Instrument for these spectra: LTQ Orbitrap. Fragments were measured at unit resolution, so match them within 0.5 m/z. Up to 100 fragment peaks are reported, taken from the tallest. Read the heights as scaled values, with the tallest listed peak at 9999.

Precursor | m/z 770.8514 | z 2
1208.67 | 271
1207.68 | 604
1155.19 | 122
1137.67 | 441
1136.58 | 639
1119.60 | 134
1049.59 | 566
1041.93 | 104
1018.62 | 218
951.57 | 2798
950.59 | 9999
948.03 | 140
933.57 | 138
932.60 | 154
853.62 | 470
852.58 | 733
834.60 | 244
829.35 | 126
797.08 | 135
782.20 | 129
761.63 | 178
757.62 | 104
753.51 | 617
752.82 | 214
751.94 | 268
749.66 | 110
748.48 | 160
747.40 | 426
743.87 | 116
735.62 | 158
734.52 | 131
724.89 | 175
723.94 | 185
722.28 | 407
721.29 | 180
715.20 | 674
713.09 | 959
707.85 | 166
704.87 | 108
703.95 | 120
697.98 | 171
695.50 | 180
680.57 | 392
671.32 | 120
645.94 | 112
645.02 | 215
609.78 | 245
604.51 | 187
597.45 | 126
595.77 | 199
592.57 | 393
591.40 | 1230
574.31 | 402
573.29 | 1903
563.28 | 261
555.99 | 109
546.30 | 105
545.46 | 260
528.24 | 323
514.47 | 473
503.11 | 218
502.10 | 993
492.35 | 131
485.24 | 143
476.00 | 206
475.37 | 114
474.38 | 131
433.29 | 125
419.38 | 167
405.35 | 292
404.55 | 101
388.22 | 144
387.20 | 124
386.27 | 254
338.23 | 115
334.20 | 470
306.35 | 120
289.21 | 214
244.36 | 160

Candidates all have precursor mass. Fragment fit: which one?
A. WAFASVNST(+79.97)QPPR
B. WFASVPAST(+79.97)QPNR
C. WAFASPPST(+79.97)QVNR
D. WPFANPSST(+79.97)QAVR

B, namely WFASVPAST(+79.97)QPNR.

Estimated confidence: 0.85
Other contenders: WFASVPAS(+79.97)TQPNR, probability 0.15
What each peak is for the leading candidate: y2 at 289.21, b2 at 334.20, y3 at 386.27, b3 at 405.35, y8^2 at 476.00, y4 at 514.47, b5-H2O at 573.29, b5-H2O isotope at 574.31, b5 at 591.40, b5 isotope at 592.57, y5-H3PO4 at 597.45, y8-H3PO4 at 852.58, y8 at 950.59, y9 at 1049.59, y10 at 1136.58, y11 at 1207.68, y11 isotope at 1208.67